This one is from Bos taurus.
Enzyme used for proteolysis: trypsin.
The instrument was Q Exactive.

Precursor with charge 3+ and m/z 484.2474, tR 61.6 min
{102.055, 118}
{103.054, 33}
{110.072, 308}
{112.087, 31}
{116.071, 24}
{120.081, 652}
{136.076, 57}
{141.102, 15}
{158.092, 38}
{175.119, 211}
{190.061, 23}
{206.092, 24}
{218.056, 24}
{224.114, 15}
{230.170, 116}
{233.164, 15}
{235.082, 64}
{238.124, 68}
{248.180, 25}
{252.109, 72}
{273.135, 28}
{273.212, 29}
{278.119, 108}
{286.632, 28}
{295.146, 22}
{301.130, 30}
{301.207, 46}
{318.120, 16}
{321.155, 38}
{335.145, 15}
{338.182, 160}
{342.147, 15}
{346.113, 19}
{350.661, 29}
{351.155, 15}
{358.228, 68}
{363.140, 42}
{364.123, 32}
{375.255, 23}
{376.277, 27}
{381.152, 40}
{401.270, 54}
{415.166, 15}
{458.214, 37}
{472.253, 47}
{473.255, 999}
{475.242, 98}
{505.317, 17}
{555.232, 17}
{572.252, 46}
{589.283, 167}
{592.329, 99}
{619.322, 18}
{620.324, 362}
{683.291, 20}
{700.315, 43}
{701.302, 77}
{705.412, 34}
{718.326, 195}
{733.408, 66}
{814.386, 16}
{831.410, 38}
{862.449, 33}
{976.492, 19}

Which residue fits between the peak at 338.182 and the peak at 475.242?
The gap amounts to 137.060; the matching residue is histidine (H) at residue mass 137.059.

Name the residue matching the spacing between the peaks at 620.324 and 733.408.
The gap equals 113.084 and corresponds to leucine or isoleucine (L/I), which has a residue mass of 113.084.

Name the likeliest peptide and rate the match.
[TMT6plex]-AGDFLENHYR
How sure: 0.99

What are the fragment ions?
473.255 b3
120.081 immonium F
620.324 b4
110.072 immonium H
175.119 y1
718.326 y5
589.283 y4
338.182 y2
102.055 immonium E
230.170 cleaved tag
592.329 a4
475.242 y3
701.302 y5-NH3
252.109 int NH
358.228 b2
238.124 y3(2+)
733.408 b5
136.076 immonium Y
572.252 y4-NH3
301.207 b1
700.315 y5-H2O
363.140 int ENH-H2O
381.152 int ENH
321.155 y2-NH3
831.410 y6
158.092 y1-NH3
458.214 y3-NH3
705.412 a5
862.449 b6
112.087 immonium R-NH3
301.130 int HY
273.212 a1
350.661 y5-H2O(2+)
273.135 int HY-CO
286.632 y4-NH3(2+)
295.146 y4(2+)
976.492 b7
814.386 y6-NH3
224.114 int NH-CO
351.155 y5-NH3(2+)

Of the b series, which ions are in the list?
b1, b2, b3, b4, b5, b6 and b7.